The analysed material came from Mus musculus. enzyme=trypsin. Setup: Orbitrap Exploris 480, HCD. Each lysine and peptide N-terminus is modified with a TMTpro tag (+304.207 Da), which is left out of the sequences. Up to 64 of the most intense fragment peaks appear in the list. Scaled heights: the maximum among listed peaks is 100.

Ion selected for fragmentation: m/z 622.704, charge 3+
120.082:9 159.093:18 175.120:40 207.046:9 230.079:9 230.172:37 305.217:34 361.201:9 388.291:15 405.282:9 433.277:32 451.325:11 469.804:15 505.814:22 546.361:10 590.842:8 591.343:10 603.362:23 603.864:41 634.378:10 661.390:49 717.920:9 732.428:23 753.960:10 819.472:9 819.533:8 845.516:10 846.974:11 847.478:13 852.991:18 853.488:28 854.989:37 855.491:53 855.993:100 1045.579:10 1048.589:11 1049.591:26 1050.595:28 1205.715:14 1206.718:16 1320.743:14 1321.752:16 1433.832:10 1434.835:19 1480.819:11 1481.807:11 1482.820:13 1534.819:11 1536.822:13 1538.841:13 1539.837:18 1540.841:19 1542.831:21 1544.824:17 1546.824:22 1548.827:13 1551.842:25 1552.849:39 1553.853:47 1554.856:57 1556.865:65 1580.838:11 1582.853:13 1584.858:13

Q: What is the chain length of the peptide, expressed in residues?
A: Its length is 10 residues.

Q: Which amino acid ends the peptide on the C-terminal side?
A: R, arginine.

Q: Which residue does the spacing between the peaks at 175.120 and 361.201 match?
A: It works out to 186.081, which fits tryptophan (W) (residue mass 186.079).

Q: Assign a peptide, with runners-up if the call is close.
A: QLDALNKNWR
ID confidence: 0.99

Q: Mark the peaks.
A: W immonium at 159.093; y1 at 175.120; tag ion at 305.217; y2 at 361.201; a1 at 405.282; b1 at 433.277; b2 at 546.361; y7²⁺ at 603.362; b3 at 661.390; b4 at 732.428; b5 at 845.516; y7 at 1205.715; y7+i at 1206.718; y8 at 1320.743; y8+i at 1321.752; y9 at 1433.832

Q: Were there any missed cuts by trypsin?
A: The count is 1, after K7.

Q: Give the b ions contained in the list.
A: b1, b2, b3, b4 and b5.